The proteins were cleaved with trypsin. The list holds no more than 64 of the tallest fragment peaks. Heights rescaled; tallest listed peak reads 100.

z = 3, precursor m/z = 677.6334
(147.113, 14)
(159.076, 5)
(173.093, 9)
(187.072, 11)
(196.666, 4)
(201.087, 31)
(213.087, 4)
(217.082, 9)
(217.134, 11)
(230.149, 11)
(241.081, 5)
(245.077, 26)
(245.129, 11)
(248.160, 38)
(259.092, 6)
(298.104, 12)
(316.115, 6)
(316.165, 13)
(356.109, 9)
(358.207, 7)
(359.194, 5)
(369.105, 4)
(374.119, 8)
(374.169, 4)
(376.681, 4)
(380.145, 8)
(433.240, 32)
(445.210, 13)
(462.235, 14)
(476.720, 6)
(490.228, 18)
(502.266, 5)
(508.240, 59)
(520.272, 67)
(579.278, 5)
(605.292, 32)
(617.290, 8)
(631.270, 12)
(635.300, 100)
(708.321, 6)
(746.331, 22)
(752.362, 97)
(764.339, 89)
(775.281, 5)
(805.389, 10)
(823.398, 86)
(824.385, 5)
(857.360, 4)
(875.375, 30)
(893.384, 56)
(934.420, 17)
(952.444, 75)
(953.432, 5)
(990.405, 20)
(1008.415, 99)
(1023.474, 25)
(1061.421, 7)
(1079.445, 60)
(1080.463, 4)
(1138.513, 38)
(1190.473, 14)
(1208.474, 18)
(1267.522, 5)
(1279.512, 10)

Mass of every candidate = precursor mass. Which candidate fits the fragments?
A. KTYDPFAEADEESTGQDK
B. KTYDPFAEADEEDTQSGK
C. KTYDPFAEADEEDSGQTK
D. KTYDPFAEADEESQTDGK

Option C: KTYDPFAEADEEDSGQTK.

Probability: 99%
Identified fragments: 147.113 -> y1+, 159.076 -> internal-AD-CO, 173.093 -> internal-AE-CO, 187.072 -> internal-AD, 201.087 -> internal-AE, 213.087 -> internal-DP, 217.082 -> internal-DE-CO, 217.134 -> internal-PF-CO, 230.149 -> b2+, 241.081 -> internal-EE-H2O, 245.077 -> internal-DE, 245.129 -> internal-PF, 248.160 -> y2+, 259.092 -> internal-EE, 298.104 -> internal-EAD-H2O, 316.115 -> internal-EAD, 316.165 -> internal-PFA, 356.109 -> internal-DEE-H2O, 358.207 -> y3-H2O+, 359.194 -> y3-NH3+, 374.119 -> internal-DEE, 374.169 -> internal-SGQT, 376.681 -> b6++, 380.145 -> internal-TYD, 433.240 -> y4+, 445.210 -> internal-PFAE, 476.720 -> b8++, 490.228 -> b4-H2O+, 502.266 -> y5-H2O+, 508.240 -> b4+, 520.272 -> y5+, 605.292 -> b5+, 617.290 -> y6-H2O+, 631.270 -> y12-H2O++, 635.300 -> y6+, 746.331 -> y7-H2O+, 752.362 -> b6+, 764.339 -> y7+, 805.389 -> b7-H2O+, 823.398 -> b7+, 875.375 -> y8-H2O+, 893.384 -> y8+, 934.420 -> b8-H2O+, 952.444 -> b8+, 990.405 -> y9-H2O+, 1008.415 -> y9+, 1023.474 -> b9+, 1079.445 -> y10+, 1138.513 -> b10+, 1190.473 -> y11-H2O+, 1208.474 -> y11+, 1279.512 -> y12+